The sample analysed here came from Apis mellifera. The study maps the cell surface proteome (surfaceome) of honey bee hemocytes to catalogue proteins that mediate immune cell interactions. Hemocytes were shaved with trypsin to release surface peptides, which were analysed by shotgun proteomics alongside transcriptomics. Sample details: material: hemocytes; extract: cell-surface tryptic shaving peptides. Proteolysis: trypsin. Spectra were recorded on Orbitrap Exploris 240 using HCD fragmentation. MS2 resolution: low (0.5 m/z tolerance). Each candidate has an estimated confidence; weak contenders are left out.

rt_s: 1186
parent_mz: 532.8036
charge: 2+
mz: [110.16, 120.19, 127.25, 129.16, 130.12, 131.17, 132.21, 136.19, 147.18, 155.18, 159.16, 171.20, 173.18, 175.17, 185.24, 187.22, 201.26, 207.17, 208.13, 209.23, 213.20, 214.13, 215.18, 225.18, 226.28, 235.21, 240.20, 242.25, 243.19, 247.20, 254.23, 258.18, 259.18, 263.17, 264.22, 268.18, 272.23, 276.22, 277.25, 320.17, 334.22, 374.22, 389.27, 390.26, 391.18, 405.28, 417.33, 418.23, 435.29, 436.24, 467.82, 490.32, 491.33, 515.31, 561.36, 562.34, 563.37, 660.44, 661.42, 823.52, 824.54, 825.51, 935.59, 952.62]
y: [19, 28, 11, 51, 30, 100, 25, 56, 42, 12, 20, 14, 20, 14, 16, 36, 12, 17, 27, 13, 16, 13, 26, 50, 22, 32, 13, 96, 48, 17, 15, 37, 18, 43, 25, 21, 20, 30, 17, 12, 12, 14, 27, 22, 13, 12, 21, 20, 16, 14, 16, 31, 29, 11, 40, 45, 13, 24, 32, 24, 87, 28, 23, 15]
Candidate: IQYVATLEK, firm, 99%
Modified residues: none
Calculated mass: 1063.5914 Da
Error: +1.2 ppm
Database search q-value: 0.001
Protein match: Hexamerin 110 (Hex110, A0A7M6UMR7)
Protein's organism: Apis mellifera
Neutral mass: 1063.593 Da
Termini: one end was not made by the enzyme
Residues whose order the peaks leave open: I1-Q2
What each peak is:
y1 147.18
y2 276.22
y3 389.27
y4 490.32
y5 561.36
y6 660.44
y7 823.52
b2 242.25
b3 405.28
y1-H2O 129.16
y2-H2O 258.18
b2-NH3 225.18
Imm-Y 136.19